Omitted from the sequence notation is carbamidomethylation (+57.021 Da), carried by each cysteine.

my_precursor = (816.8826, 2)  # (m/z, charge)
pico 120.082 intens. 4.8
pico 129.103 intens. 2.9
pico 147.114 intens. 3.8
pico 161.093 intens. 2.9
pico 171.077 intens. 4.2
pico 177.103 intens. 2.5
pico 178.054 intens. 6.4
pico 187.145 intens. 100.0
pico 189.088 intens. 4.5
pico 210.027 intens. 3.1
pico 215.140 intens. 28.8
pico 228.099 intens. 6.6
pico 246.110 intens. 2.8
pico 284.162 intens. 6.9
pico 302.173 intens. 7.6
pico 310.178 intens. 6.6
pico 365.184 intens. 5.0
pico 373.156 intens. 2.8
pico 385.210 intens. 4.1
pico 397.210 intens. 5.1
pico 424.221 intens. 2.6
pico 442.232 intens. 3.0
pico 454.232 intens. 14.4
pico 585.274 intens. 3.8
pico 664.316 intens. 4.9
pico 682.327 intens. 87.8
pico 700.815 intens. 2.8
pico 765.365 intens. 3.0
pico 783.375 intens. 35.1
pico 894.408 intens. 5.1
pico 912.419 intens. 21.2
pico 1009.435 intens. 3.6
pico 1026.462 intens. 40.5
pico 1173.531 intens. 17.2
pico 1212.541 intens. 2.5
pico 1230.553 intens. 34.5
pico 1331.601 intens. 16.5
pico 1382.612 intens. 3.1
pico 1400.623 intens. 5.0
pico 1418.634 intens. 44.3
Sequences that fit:
1. TISTGFNETPMGSYK (99%)
Modifications: none
Formula: C71H109N17O25S
Calculated monoisotopic mass: 1631.7501 Da
Precursor mass error: +0.3 ppm
Intensity explained: 96%
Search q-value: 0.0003
Measured neutral mass: 1631.751 Da
Residues whose order the peaks leave open: T1-I2
Ion assignments:
* 147.114 = y1
* 310.178 = y2
* 397.210 = y3
* 454.232 = y4
* 585.274 = y5
* 682.327 = y6
* 783.375 = y7
* 912.419 = y8
* 1026.462 = y9
* 1173.531 = y10
* 1230.553 = y11
* 1331.601 = y12
* 1418.634 = y13
* 215.140 = b2
* 302.173 = b3
* 129.103 = y1-H2O
* 664.316 = y6-H2O
* 765.365 = y7-H2O
* 894.408 = y8-H2O
* 1009.435 = y9-NH3
* 1212.541 = y11-H2O
* 1400.623 = y13-H2O
* 700.815 = y13-H2O(2+)
* 284.162 = b3-H2O
* 385.210 = b4-H2O
* 442.232 = b5-H2O
* 187.145 = a2
* 161.093 = int. ST-CO
* 171.077 = int. ST-H2O
* 189.088 = int. ST
* 228.099 = int. STG-H2O
* 246.110 = int. STG
* 373.156 = int. PMGS
* 120.082 = imm(F)

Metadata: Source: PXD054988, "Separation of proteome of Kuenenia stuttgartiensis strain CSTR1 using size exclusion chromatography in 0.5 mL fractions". In terms of species, the sample is from Candidatus Kuenenia stuttgartensis. Sample details: run type: fraction series; strain: CSTR1; material: cell extract; extract: size exclusion fraction F3 (0.5 mL); fraction: F3. Proteins were cut into peptides with trypsin. Mass spectrometer Orbitrap Fusion, fragmentation HCD.